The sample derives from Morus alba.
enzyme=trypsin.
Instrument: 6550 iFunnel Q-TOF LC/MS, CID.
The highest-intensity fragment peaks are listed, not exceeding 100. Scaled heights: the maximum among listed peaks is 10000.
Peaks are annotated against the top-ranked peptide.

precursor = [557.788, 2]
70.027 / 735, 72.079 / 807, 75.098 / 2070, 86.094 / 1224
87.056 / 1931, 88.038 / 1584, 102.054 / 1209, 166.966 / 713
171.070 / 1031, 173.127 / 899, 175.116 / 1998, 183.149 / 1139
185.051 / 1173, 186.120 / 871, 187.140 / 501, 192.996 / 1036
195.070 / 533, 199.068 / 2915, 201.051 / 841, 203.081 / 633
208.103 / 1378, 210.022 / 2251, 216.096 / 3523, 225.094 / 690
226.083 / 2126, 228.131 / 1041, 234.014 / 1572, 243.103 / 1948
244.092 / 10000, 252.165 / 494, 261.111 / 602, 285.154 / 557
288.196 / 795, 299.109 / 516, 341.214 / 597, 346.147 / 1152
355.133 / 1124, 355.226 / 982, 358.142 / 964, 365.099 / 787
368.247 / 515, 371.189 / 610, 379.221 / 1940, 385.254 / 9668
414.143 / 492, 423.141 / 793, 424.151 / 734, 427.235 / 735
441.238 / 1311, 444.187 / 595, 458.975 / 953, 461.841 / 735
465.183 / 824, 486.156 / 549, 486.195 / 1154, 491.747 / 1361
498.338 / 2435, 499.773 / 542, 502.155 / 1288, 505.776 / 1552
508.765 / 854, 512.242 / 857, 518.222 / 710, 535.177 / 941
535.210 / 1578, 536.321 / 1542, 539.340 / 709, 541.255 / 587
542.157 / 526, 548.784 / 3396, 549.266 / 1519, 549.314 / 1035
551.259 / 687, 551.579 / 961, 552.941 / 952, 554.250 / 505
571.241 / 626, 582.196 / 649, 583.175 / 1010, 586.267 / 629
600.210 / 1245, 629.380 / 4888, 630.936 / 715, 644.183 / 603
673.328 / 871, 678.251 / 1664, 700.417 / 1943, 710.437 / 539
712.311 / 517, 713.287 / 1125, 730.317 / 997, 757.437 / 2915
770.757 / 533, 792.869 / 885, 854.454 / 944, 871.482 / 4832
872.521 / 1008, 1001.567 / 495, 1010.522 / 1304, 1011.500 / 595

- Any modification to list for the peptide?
  No, there is none to report.

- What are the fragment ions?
  87.056	a1+
102.054	imm(E)
175.116	y1+
216.096	a2+
226.083	b2-H2O+
244.092	b2+
379.221	y7++
385.254	y3+
486.195	b5+
498.338	y4+
548.784	parent-H2O++
549.266	parent-NH3++
600.210	b6-NH3+
629.380	y5+
700.417	y6+
712.311	b7-H2O+
713.287	b7-NH3+
730.317	b7+
757.437	y7+
854.454	y8-NH3+
871.482	y8+

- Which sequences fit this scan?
  NENGAMIPLR
Confidence: 0.99
Alternatives: none

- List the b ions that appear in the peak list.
  b2, b5 and b7.

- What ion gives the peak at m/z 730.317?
  m/z 730.317: b7+, the first 7 residues (NENGAMI), charge 1+.